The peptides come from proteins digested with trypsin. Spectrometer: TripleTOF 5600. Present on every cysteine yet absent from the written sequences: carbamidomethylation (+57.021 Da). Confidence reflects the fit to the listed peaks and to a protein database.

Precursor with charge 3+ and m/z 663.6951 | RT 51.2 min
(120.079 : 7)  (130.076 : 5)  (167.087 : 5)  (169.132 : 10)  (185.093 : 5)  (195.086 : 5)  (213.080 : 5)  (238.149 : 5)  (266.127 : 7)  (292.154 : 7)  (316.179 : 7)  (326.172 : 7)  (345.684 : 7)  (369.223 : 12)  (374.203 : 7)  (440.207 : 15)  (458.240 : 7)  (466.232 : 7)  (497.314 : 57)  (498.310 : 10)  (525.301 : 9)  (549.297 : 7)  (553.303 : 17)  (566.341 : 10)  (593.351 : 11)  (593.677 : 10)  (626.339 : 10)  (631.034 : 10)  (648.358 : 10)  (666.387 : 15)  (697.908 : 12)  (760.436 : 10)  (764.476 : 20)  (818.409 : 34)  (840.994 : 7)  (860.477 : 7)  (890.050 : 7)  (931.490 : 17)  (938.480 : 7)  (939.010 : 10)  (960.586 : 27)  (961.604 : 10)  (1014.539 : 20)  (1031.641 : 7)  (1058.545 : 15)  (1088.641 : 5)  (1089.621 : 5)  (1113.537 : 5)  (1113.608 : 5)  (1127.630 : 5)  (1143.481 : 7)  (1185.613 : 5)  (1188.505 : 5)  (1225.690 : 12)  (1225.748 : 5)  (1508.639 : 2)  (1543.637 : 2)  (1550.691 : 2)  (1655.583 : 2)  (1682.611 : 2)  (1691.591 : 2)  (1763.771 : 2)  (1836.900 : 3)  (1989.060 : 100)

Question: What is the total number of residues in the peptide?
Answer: A total of 18 residues.

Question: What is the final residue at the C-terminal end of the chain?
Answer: Lysine (K).

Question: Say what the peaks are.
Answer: [(497.314, "y4"), (938.480, "y17(2+)"), (326.172, "b3"), (553.303, "b5"), (666.387, "b6"), (860.477, "b8"), (931.490, "b9"), (1127.630, "b11"), (566.341, "y5-98"), (764.476, "y7-98"), (960.586, "y9-98"), (1031.641, "y10-98"), (1088.641, "y11-98"), (840.994, "y16-98(2+)"), (697.908, "b14-98(2+)"), (631.034, "prec-98(3+)"), (266.127, "internal HGA")]

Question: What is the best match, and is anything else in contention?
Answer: IPDLNLHGAPVVVS[Phospho]PPRK
Probability: 99%

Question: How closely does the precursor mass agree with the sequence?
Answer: Against the calculated m/z of 663.6942, the error is +1.3 ppm.

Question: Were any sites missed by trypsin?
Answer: 1 found, after R17.

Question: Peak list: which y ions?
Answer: y4 and y17.